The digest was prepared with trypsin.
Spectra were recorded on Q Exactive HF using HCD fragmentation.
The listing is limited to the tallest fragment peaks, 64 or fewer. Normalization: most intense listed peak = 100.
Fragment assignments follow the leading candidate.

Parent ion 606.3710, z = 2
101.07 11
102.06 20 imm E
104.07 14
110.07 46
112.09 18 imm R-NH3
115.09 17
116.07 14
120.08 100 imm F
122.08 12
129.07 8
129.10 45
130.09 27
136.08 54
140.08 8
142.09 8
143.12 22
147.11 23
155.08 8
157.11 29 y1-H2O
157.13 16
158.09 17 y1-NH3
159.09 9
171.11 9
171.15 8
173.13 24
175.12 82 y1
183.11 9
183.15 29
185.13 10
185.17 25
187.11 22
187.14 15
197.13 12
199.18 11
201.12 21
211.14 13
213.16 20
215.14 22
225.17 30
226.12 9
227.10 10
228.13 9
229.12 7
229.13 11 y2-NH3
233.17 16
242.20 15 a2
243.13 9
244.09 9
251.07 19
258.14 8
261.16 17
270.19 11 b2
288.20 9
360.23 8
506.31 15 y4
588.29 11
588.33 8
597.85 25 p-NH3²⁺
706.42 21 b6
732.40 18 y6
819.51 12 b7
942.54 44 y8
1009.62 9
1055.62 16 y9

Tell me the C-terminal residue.
Arginine [R].

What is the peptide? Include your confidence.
{"RIPIPELFAR": 0.99}

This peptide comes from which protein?
mitochondrial processing peptidase (LOC123098263, A0A3B6JNG4, Triticum aestivum), residues 474 to 483; number of other genes with the same peptide: 4.

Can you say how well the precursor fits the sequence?
The expected m/z is 606.3666, making the error +7.3 ppm.